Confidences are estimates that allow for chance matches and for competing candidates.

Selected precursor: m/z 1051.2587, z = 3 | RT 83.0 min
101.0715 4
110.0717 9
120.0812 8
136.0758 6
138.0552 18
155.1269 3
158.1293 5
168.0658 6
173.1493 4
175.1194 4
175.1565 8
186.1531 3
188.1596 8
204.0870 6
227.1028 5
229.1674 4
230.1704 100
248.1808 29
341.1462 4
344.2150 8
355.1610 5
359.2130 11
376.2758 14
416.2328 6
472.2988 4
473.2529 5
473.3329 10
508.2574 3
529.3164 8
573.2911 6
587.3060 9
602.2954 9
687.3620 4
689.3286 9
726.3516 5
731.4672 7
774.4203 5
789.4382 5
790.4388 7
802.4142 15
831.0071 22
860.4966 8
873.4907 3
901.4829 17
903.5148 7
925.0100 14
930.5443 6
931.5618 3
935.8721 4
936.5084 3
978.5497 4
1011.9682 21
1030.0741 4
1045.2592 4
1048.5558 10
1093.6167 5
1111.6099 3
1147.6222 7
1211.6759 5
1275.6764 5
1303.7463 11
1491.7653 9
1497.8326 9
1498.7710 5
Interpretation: (+229.16)-NEESLVFVQTDK(+229.16)PIYK(+229.16)PEQTV - 99%
Elemental formula: C135[13C]12H234N29[15N]3O43
Calculated monoisotopic mass: 3150.7421 Da
Mass error: +3.9 ppm
Bonds covered: 14 of 20
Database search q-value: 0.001
From protein: Alpha-2-macroglobulin (A2M, Q7SIH1)
Protein's organism: Bos taurus
Cleavage: one end was not made by the enzyme
Order taken from the database: T10-D11, P13-I14, P17-V21
What each peak is: intact tag at 230.1704 | y10^2+ at 831.0071 | b6 at 901.4829 | b5 at 802.4142 | b12^2+ at 925.0100 | y9 at 1303.7463 | b7 at 1048.5558 | b3 at 602.2954 | b4 at 689.3286 | b11 at 1491.7653 | imm. F at 120.0812 | b1 at 344.2150 | b8 at 1147.6222 | int(K(+229.16)PIY) at 731.4672 | y5 at 573.2911 | imm. Y at 136.0758 | y6 at 930.5443 | b2 at 473.2529 | b9 at 1275.6764 | a5 at 774.4203 | int(PEQ) at 355.1610 | y7 at 1093.6167 | parent-H2O^3+ at 1045.2592 | b14^2+ at 1030.0741 | imm. Q at 101.0715 | b15^2+ at 1111.6099 | a6 at 873.4907

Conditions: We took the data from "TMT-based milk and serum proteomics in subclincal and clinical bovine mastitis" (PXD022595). Origin (species): Bos taurus. The sample: material: serum. The proteins were cleaved with trypsin. Which instrument? Q Exactive.